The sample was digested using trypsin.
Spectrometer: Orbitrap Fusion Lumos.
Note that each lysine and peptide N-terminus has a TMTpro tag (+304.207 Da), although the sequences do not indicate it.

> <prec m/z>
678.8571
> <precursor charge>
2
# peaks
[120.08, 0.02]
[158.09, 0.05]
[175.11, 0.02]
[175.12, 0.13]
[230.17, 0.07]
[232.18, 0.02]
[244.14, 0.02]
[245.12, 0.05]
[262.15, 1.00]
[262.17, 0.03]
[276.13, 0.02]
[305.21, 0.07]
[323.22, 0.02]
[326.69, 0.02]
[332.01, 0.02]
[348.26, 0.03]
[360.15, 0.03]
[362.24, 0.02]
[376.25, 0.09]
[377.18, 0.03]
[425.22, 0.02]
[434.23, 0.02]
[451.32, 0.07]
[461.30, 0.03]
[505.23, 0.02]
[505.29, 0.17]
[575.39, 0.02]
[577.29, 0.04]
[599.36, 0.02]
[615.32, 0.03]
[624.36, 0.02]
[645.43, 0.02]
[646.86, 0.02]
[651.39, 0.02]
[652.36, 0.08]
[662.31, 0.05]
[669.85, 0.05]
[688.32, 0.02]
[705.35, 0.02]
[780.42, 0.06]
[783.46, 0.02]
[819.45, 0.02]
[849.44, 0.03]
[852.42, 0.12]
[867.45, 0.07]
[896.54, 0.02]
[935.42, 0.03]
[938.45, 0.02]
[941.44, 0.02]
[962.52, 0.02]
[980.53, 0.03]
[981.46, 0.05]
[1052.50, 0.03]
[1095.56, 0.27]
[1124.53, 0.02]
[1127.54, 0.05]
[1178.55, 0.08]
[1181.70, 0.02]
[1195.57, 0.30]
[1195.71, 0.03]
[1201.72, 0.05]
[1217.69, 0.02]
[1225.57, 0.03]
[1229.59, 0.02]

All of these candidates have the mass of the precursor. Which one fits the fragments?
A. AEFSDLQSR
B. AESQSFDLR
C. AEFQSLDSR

The peptide is AEFQSLDSR (C). Ion types: b and y; matched: 9 for A, 5 for B and 14 for C.

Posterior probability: 99%
Ions assigned:
m/z 120.08: imm F
m/z 158.09: y1-NH3
m/z 175.12: y1
m/z 244.14: y2-H2O
m/z 245.12: y2-NH3
m/z 262.15: y2
m/z 276.13: internal FQ
m/z 305.21: tag ion
m/z 348.26: a1
m/z 360.15: y3-NH3
m/z 376.25: b1
m/z 377.18: y3
m/z 505.29: b2
m/z 577.29: y5
m/z 652.36: b3
m/z 669.85: precursor-H2O²⁺
m/z 688.32: y6-NH3
m/z 705.35: y6
m/z 780.42: b4
m/z 849.44: b5-H2O
m/z 852.42: y7
m/z 867.45: b5
m/z 962.52: b6-H2O
m/z 980.53: b6
m/z 981.46: y8
m/z 1095.56: b7